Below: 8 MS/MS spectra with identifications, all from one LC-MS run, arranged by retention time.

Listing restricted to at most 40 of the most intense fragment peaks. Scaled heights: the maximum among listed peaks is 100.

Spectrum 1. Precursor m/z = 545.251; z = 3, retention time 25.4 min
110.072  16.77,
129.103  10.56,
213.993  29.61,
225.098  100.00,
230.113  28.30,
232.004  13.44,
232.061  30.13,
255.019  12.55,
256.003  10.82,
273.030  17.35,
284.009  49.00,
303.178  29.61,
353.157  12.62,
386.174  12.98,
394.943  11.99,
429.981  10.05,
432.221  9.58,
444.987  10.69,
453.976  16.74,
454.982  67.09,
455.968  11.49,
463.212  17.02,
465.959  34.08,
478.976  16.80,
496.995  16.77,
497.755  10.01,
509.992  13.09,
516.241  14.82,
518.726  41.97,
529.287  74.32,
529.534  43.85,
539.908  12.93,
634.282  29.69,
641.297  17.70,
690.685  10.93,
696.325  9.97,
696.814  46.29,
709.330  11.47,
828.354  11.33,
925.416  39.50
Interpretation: SHQLDQPGHSDEQR, 0.99
Ions assigned:
y2 303.178
y3 432.221
y5 634.282
y6²⁺ 386.174
y7 828.354
y8 925.416
y8²⁺ 463.212
y11²⁺ 641.297
y13³⁺ 516.241
b2 225.098
b3 353.157
b6 709.330
y9-NH3²⁺ 518.726
y12-H2O²⁺ 696.325
y12-NH3²⁺ 696.814
imm. H 110.072

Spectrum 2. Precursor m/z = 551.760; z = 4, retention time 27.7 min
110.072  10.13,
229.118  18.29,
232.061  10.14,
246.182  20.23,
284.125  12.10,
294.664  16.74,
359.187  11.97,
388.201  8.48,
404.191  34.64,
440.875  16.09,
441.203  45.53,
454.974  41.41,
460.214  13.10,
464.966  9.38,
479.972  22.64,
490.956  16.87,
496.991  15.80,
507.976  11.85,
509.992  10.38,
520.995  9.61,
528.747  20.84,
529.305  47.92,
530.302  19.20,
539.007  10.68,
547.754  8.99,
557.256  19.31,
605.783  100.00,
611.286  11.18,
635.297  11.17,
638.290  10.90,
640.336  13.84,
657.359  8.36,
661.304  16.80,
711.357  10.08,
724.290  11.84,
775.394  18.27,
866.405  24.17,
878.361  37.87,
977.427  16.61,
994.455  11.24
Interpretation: GDLSHQLDQPGHSDEQRER, 0.99
Ions assigned:
y4²⁺ 294.664
y5²⁺ 359.187
y7²⁺ 460.214
y8²⁺ 528.747
y9²⁺ 557.256
y10²⁺ 605.783
y10³⁺ 404.191
y15³⁺ 611.286
b6 638.290
b8 866.405
b9 994.455
y11-NH3²⁺ 661.304
b9-NH3 977.427
int(DL) 229.118
imm. H 110.072

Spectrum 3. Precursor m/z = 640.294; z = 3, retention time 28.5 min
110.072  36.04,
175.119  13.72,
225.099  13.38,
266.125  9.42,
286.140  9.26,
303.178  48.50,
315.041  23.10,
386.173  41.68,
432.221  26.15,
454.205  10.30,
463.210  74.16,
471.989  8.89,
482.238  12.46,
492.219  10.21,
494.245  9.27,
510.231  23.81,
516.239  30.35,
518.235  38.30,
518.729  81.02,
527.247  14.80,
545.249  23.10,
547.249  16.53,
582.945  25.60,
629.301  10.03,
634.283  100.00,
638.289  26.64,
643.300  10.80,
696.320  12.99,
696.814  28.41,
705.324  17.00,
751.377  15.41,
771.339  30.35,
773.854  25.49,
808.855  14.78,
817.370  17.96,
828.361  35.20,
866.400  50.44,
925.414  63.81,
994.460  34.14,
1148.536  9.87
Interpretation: GDLSHQLDQPGHSDEQR, 0.99
Ions assigned:
y1 175.119
y2 303.178
y3 432.221
y4 547.249
y5 634.283
y6 771.339
y6²⁺ 386.173
y7 828.361
y8 925.414
y8²⁺ 463.210
y12²⁺ 705.324
y13²⁺ 773.854
y14²⁺ 817.370
y14³⁺ 545.249
y15³⁺ 582.945
b3 286.140
b5 510.231
b6 638.289
b7 751.377
b8 866.400
b9 994.460
b11 1148.536
b12²⁺ 643.300
b15²⁺ 808.855
y8-H2O²⁺ 454.205
y9-H2O²⁺ 518.235
y9-NH3²⁺ 518.729
y12-H2O²⁺ 696.320
y12-NH3²⁺ 696.814
b5-H2O 492.219
a5 482.238
int(SH) 225.099
int(HQ) 266.125
imm. H 110.072

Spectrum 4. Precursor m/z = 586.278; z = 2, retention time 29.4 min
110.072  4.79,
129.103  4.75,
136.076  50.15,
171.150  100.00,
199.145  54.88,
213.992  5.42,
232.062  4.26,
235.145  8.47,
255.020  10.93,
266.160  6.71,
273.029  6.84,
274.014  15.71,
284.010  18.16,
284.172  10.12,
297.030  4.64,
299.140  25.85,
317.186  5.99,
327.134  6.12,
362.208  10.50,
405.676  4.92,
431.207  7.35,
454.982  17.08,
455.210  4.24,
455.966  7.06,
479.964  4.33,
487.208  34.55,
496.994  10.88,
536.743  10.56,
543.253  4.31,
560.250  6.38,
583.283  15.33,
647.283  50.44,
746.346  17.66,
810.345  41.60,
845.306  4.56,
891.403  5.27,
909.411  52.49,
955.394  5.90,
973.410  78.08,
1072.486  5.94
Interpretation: VVYYSEM[+15.9949]HK, 0.99
Ions assigned:
y2 284.172
y3 431.207
y4 560.250
y5 647.283
y6 810.345
y6²⁺ 405.676
y7 973.410
y7²⁺ 487.208
y8 1072.486
y8²⁺ 536.743
b2 199.145
b3 362.208
y1-H2O 129.103
y2-H2O 266.160
y5-CH4SO 583.283
y6-CH4SO 746.346
y7-CH4SO 909.411
y7-H2O 955.394
y7-CH4SO²⁺ 455.210
a2 171.150
int(YY-CO) 299.140
int(YY) 327.134
imm. H 110.072
imm. Y 136.076

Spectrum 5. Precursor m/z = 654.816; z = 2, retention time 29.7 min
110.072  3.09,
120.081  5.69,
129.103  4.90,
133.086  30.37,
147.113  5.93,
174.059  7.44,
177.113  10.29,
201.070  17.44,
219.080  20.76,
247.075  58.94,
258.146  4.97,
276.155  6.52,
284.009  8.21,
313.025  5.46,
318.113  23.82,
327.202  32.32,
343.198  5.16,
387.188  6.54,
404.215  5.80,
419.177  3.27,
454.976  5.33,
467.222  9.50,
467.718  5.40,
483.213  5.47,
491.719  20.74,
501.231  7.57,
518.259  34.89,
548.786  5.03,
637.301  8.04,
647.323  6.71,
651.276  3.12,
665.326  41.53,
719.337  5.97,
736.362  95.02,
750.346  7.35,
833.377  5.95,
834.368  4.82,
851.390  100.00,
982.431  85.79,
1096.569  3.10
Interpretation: [+42.0106]-KRMDAFNQEK, 0.90
Ions assigned:
y1 147.113
y2 276.155
y3 404.215
y4 518.259
y5 665.326
y6 736.362
y7 851.390
y8 982.431
y8²⁺ 491.719
y1-H2O 129.103
y2-H2O 258.146
y3-NH3 387.188
y4-NH3 501.231
y6-NH3 719.337
y7-H2O 833.377
y7-NH3 834.368
int(MD-CO) 219.080
int(MD) 247.075
int(MDA) 318.113
imm. F 120.081

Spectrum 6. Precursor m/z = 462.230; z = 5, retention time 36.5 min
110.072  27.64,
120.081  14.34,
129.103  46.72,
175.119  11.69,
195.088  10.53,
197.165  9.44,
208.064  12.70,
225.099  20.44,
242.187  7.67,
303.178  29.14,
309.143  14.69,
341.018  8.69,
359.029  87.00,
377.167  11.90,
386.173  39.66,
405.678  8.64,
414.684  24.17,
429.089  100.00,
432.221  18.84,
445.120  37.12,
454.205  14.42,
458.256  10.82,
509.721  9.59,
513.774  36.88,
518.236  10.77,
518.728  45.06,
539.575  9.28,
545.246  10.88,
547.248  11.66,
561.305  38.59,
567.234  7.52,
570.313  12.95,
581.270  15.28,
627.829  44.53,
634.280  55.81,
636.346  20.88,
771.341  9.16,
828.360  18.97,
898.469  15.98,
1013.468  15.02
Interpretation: KIFGDLSHQLDQPGHSDEQR, 0.99
Ions assigned:
y1 175.119
y2 303.178
y3 432.221
y4 547.248
y5 634.280
y6 771.341
y6²⁺ 386.173
y7 828.360
y7²⁺ 414.684
y8³⁺ 309.143
y14³⁺ 545.246
b2 242.187
b5 561.305
b9²⁺ 513.774
b10²⁺ 570.313
b11²⁺ 627.829
y6-H2O²⁺ 377.167
y7-H2O²⁺ 405.678
y8-H2O²⁺ 454.205
y9-H2O²⁺ 518.236
y9-NH3²⁺ 518.728
int(GH) 195.088
int(SH) 225.099
imm. H 110.072
imm. F 120.081

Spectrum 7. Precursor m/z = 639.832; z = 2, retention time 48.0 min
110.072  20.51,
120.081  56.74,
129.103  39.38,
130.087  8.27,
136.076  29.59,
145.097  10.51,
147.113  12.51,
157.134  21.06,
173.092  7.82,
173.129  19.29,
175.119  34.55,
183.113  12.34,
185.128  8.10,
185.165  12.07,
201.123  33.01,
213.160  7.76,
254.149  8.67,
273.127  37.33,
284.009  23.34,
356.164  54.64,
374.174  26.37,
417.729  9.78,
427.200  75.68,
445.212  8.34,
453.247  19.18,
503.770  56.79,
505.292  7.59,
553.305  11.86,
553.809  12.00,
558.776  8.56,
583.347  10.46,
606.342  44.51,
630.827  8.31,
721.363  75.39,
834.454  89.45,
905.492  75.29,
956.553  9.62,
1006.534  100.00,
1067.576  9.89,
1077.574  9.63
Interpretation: [+42.0106]-MVTALDTAMKR, 0.99
Ions assigned:
y1 175.119
y4 505.292
y5 606.342
y6 721.363
y7 834.454
y7²⁺ 417.729
y8 905.492
y8²⁺ 453.247
y9 1006.534
y9²⁺ 503.770
y10²⁺ 553.305
b2 273.127
b3 374.174
b4 445.212
b3-H2O 356.164
b4-H2O 427.200
precursor-H2O²⁺ 630.827
int(TA-CO) 145.097
int(AL-CO) 157.134
int(TA) 173.092
int(VT-CO) 173.129
int(VT-H2O) 183.113
int(AL) 185.128
int(VT) 201.123
y10²⁺ 13C 553.809

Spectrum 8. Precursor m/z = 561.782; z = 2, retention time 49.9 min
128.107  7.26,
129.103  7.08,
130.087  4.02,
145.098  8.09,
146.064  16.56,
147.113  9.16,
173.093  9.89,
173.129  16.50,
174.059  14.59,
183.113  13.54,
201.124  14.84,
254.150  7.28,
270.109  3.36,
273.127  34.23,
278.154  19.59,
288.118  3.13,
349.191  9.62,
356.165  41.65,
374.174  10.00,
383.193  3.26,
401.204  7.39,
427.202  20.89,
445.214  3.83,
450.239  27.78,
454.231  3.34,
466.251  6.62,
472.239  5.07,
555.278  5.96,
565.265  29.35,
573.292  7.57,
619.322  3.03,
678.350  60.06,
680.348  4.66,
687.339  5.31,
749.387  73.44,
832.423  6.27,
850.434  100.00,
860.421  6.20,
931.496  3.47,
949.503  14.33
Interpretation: [+42.0106]-MVTALDTAMK, 0.99
Ions assigned:
y1 147.113
y2 278.154
y3 349.191
y4 450.239
y5 565.265
y6 678.350
y7 749.387
y8 850.434
y9 949.503
b1 174.059
b2 273.127
b3 374.174
b4 445.214
y1-H2O 129.103
y1-NH3 130.087
y8-H2O 832.423
y9-H2O 931.496
y9-H2O²⁺ 466.251
b3-H2O 356.165
b4-H2O 427.202
a1 146.064
int(TA-CO) 145.098
int(TA) 173.093
int(VT-CO) 173.129
int(VT-H2O) 183.113
int(VT) 201.124
int(DTA-H2O) 270.109
int(DTA) 288.118
int(TALD) 401.204

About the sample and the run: The sample was prepared from Homo sapiens. For these spectra the fragmentation method was HCD.